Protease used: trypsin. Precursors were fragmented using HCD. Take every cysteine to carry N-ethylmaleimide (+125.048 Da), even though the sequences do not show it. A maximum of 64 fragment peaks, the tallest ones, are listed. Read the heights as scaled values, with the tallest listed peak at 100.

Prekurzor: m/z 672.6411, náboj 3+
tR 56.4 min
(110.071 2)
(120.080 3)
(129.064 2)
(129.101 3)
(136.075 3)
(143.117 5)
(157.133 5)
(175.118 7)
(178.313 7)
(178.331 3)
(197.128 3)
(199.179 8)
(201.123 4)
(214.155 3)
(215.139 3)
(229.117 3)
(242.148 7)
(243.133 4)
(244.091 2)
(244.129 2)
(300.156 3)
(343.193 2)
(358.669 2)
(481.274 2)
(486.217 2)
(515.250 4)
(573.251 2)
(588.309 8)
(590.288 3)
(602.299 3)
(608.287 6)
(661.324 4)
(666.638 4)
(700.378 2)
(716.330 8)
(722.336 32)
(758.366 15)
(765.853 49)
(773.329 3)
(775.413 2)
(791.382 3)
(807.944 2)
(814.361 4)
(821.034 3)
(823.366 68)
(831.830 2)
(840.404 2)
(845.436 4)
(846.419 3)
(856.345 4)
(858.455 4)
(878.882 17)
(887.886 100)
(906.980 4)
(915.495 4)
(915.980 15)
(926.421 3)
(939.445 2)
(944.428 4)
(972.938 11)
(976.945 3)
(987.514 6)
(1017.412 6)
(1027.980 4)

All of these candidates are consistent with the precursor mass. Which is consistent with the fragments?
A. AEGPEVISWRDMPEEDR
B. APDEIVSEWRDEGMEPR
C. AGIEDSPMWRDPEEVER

C
Matched b and y ions per candidate: 2 for A, 2 for B and 14 for C.

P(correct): 99%
Peak assignments:
175.118 → y1 +R
758.366 → y6
515.250 → y8^2+ +RD
608.287 → y9^2+ +W
722.336 → y11^2+ +PM
765.853 → y12^2+ +S
823.366 → y13^2+ +D
887.886 → y14^2+ +E
944.428 → y15^2+ +I
972.938 → y16^2+ +G
129.064 → b2 +AG
242.148 → b3 +I
486.217 → b5 +ED
573.251 → b6 +S
814.361 → y13-18^2+
878.882 → y14-18^2+
214.155 → a3
666.638 → p-18^3+
201.123 → int EV-28
215.139 → int IE-28
229.117 → int EV
243.133 → int IE
300.156 → int GIE